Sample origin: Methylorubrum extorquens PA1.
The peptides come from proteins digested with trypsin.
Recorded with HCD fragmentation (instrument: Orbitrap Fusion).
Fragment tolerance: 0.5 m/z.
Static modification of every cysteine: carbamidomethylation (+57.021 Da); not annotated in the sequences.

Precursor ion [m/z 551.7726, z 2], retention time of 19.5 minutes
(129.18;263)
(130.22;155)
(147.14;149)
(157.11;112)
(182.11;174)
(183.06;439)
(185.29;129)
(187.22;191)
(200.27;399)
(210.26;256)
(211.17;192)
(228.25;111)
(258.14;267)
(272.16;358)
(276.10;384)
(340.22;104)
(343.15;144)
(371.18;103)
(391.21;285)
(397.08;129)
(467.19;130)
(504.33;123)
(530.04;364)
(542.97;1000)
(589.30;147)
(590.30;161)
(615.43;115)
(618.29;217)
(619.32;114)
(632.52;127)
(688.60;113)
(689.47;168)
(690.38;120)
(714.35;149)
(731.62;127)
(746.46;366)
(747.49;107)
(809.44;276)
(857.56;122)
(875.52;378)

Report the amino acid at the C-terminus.
Lysine [K].

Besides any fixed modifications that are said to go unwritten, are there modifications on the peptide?
No reportable modification.

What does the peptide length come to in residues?
The peptide has 10 residues.

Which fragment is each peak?
129.18 = y1-H2O | 147.14 = y1 | 200.27 = a2 | 210.26 = b2-H2O | 228.25 = b2 | 258.14 = y2-H2O | 276.10 = y2 | 340.22 = b3-NH3 | 391.21 = y3 | 397.08 = b4-NH3 | 467.19 = b5-H2O | 504.33 = y4 | 542.97 = parent-H2O++ | 618.29 = y5 | 619.32 = y5 isotope | 689.47 = y6 | 746.46 = y7 | 747.49 = y7 isotope | 809.44 = b8-H2O | 875.52 = y8

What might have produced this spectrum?
QVEGANLDEK
Confidence: firm, 99%
Alternative assignments: none